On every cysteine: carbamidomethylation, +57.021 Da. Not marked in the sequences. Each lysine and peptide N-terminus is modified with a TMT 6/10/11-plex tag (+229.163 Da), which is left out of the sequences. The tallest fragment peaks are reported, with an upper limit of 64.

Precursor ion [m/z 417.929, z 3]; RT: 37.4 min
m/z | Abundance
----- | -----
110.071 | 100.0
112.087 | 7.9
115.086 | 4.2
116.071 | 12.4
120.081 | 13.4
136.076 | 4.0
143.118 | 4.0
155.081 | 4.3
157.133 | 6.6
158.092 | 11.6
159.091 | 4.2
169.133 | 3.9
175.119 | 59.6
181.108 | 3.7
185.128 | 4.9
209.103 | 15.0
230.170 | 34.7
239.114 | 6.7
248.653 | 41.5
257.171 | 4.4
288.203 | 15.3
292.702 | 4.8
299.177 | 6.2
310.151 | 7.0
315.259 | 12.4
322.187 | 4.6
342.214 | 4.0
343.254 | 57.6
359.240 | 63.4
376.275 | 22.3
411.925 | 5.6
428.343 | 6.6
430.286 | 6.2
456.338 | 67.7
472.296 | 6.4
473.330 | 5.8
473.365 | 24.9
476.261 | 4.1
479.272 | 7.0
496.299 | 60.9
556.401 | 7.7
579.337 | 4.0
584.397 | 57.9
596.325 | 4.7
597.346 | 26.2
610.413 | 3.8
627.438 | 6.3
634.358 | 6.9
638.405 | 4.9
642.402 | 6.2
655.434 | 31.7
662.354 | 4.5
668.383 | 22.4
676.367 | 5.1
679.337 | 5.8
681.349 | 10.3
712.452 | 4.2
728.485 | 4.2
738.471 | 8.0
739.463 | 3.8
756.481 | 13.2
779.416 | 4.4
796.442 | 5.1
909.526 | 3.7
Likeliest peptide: LLQATHAIR (prob. 99%)
Chemical formula: C53[13C]4H99N16[15N]O14 | Calculated mass: 1250.7662 Da | Matched intensity: 81% | Cleavages seen: 8 of 8 | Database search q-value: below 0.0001 | Source protein: D-glutamate cyclase, mitochondrial (Dglucy, Q8BH86) | Species: Mus musculus | Precursor neutral mass: 1250.765 Da | Order taken from the database: none
Fragment ions:
- 175.119: y1 +R
- 288.203: y2 +I
- 359.240: y3 +A
- 496.299: y4 +H
- 248.653: y4^2
- 597.346: y5 +T
- 299.177: y5^2
- 668.383: y6 +A
- 796.442: y7 +Q
- 909.526: y8 +L
- 343.254: b1 +L
- 456.338: b2 +L
- 584.397: b3 +Q
- 655.434: b4 +A
- 756.481: b5 +T
- 158.092: y1-17
- 342.214: y3-17
- 479.272: y4-17
- 579.337: y5-18
- 779.416: y7-17
- 638.405: b4-17
- 738.471: b5-18
- 315.259: a1
- 428.343: a2
- 556.401: a3
- 627.438: a4
- 728.485: a5
- 411.925: precursor-18^3
- 157.133: internal AI-28
- 181.108: internal HA-28
- 185.128: internal AI
- 209.103: internal HA
- 239.114: internal TH
- 310.151: internal ATH
- 322.187: internal HAI
- 110.071: H immonium
- 112.087: R-17 immonium
- 230.170: intact tag

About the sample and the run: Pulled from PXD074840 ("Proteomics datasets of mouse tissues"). Biological source: Mus musculus. The sample: strain: C57BL/6N; sex: male and female mixed in TMT set. Proteins were subjected to digestion with trypsin. Fragment spectra were generated by HCD and measured on Orbitrap Exploris 240.